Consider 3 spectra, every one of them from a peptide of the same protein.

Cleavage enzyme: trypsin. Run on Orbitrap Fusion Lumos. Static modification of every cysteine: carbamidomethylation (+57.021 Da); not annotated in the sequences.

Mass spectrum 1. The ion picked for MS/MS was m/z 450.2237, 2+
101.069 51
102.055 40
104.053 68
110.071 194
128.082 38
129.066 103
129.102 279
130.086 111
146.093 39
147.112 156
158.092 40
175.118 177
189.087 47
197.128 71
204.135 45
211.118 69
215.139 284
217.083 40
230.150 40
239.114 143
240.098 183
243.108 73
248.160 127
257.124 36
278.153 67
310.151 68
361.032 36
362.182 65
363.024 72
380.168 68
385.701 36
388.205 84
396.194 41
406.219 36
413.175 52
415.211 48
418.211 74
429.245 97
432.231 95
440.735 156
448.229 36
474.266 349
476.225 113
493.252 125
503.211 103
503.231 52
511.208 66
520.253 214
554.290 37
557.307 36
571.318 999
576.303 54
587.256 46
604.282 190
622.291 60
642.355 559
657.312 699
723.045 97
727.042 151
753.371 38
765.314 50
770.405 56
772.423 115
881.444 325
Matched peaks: 102.055 = a1 | 104.053 = imm(M) | 110.071 = imm(H) | 129.102 = y1-H2O | 130.086 = y1-NH3 | 147.112 = y1 | 215.139 = a2 | 278.153 = y2 | 362.182 = b3-H2O | 380.168 = int HNQ | 385.701 = y6++ | 476.225 = b4-H2O | 493.252 = int IHNQ | 503.231 = y4-NH3 | 511.208 = int HNQM | 520.253 = y4 | 604.282 = b5-H2O | 622.291 = b5 | 657.312 = y5 | 753.371 = y6-NH3
Match: EIHNQMK
Match confidence: very strong, 99%

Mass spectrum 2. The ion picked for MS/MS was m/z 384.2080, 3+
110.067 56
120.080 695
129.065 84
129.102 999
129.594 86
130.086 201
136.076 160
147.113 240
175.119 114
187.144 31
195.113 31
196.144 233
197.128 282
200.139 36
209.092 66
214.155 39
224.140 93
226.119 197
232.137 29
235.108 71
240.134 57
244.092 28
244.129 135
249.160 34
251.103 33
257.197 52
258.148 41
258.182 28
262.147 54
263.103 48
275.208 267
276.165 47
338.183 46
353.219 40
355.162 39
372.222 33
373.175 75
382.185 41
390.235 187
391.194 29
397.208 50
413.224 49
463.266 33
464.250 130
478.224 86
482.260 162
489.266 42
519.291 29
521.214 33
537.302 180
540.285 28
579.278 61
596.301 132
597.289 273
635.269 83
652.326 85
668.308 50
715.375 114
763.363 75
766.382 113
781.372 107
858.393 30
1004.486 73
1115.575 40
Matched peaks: 120.080 = imm(F) | 129.102 = y1-H2O | 129.594 = y2-NH3++ | 130.086 = y1-NH3 | 147.113 = y1 | 214.155 = a2 | 224.140 = b2-H2O | 235.108 = int DF-CO | 244.129 = int DK | 257.197 = y2-H2O | 258.182 = y2-NH3 | 263.103 = int DF | 275.208 = y2 | 353.219 = b3-NH3 | 372.222 = y3-H2O | 382.185 = y6-H2O++ | 390.235 = y3 | 391.194 = y6++ | 482.260 = b4-NH3 | 519.291 = y4-H2O | 537.302 = y4 | 596.301 = b5-H2O | 597.289 = b5-NH3 | 652.326 = y5 | 763.363 = y6-H2O | 781.372 = y6 | 858.393 = b7-H2O
Match: QIKEDFDKK
Match confidence: very strong, 99%

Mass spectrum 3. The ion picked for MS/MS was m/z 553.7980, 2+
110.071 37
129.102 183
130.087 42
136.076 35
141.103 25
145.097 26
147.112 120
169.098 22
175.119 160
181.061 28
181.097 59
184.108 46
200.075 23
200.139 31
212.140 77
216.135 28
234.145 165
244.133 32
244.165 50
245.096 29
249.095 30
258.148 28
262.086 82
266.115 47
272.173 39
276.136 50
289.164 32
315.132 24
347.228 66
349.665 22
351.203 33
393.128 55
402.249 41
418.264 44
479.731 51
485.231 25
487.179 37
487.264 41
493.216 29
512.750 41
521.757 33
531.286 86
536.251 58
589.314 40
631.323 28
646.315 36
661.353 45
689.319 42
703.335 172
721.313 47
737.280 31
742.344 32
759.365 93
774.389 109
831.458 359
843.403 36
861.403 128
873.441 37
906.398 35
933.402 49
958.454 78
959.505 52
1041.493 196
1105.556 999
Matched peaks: 129.102 = y1-H2O | 130.087 = y1-NH3 | 147.112 = y1 | 212.140 = b2-CH4SO | 216.135 = y2-H2O | 234.145 = y2 | 276.136 = b2 | 315.132 = int NEA | 347.228 = y3 | 418.264 = y4 | 661.353 = y6 | 689.319 = b6 | 742.344 = b7-H2O | 831.458 = y8 | 873.441 = b8
Match: M[Oxidation]KGLNEAISK
Match confidence: very strong, 99%

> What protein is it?
MICOS complex subunit MIC60 (g.36587, A0A1B6FPY3, Cuerna arida).

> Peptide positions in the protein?
QIKEDFDKK (10-18), EIHNQMK (29-35), MKGLNEAISK (86-95).

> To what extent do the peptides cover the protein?
10% (26 of 249 residues).